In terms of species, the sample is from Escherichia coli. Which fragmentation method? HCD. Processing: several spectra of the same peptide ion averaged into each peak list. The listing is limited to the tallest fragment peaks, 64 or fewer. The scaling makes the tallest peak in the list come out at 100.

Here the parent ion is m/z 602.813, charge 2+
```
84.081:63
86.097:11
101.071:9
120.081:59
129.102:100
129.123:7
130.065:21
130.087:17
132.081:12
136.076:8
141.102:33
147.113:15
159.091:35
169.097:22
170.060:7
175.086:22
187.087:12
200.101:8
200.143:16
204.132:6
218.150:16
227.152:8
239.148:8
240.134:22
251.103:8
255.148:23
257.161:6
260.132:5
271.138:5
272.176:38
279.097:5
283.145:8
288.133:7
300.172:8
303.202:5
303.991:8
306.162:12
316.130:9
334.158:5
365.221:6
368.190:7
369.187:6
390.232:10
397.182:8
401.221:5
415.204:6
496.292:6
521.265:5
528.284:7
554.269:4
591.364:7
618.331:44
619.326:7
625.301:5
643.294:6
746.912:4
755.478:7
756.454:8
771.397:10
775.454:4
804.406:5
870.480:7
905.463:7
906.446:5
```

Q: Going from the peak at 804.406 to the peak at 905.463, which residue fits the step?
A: Subtraction gives 101.057, which matches the residue mass of threonine (T) (101.048).

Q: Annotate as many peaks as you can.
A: 129.102 y1-H2O, 84.081 immonium K-NH3, 618.331 y6, 272.176 a2, 159.091 immonium W, 130.087 y1-NH3, 147.113 y1, 86.097 immonium L/I, 390.232 y4, 316.130 int PMS, 300.172 b2, 905.463 y8, 619.326 y6 13C, 204.132 y2, 415.204 int PMSV, 521.265 y5, 401.221 b3, 804.406 y7, 303.202 y3

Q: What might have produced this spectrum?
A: WLTWPMSVGK
Conf.: high, 99%

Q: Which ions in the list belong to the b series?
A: b2 and b3.

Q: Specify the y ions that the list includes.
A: y1, y2, y3, y4, y5, y6, y7 and y8.

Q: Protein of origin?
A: Intermembrane phospholipid transport system lipoprotein MlaA (mlaA, P76506), residues 175 to 184.

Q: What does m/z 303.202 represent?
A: The signal at m/z 303.202 is annotated y3: the last 3 residues (VGK), charge 1+.